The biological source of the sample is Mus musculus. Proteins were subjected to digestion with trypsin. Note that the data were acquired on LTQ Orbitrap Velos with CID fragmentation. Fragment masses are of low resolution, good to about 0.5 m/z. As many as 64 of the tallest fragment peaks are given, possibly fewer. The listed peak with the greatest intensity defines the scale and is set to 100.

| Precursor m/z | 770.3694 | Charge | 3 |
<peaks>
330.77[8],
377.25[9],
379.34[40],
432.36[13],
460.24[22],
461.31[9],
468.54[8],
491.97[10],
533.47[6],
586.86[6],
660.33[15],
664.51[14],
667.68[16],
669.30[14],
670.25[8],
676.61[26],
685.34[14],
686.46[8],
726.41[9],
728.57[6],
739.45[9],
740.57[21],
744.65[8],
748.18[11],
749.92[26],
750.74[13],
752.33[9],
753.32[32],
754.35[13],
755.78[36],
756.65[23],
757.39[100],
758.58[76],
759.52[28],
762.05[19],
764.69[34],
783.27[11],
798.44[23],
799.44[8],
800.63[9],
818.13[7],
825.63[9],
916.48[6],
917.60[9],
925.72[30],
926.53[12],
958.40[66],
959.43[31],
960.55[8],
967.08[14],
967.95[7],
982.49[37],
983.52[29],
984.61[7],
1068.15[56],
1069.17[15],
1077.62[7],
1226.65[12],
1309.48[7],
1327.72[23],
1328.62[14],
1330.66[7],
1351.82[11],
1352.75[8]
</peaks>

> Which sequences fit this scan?
RSSEPQLC[+57.0215]PGNTPKPPGESDR, probability 0.99

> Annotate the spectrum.
757.39 y7
958.40 b8
1068.15 b20(2+)
379.34 y7(2+)
982.49 y9
764.69 prec-H2O(3+)
959.43 b8+i
925.72 y17(2+)
983.52 y9+i
676.61 y13(2+)
798.44 b7
1327.72 b12
460.24 b4
660.33 y6
967.08 b18(2+)
664.51 b12(2+)
1328.62 b12+i
685.34 b6
1226.65 b11
1351.82 y13
491.97 y9(2+)
377.25 y3
461.31 b4+i
739.45 y7-H2O
825.63 b15(2+)
330.77 y6(2+)
799.44 b7+i
686.46 b6+i
1352.75 y13+i
916.48 y17-H2O(2+)
533.47 y10-H2O(2+)